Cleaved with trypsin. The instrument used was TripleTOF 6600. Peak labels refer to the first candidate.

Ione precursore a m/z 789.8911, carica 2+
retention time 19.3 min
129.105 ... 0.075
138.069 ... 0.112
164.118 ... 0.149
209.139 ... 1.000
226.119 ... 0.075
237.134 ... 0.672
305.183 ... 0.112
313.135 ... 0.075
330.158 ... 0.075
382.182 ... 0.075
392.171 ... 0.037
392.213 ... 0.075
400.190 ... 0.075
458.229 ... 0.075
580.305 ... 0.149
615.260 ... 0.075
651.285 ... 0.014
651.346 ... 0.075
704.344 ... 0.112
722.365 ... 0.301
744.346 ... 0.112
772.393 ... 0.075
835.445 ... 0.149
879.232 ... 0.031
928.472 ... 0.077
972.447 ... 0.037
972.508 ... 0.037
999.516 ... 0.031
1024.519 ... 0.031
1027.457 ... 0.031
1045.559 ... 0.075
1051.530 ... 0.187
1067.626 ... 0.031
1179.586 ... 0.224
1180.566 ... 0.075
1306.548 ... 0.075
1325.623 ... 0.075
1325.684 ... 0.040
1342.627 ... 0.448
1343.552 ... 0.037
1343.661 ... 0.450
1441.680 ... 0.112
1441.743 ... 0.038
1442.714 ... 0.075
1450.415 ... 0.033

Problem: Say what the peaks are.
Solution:
305.183  y3
392.213  y4
580.305  y6
722.365  y8
835.445  y9
1051.530  y11
1179.586  y13
1342.627  y14
1441.743  y15
237.134  b2
400.190  b3
744.346  b7
704.344  y8-H2O
1325.623  y14-NH3
382.182  b3-H2O
209.139  a2

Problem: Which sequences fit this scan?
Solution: HVYGASEIAATSSTGK
Confidence: near certain, 99%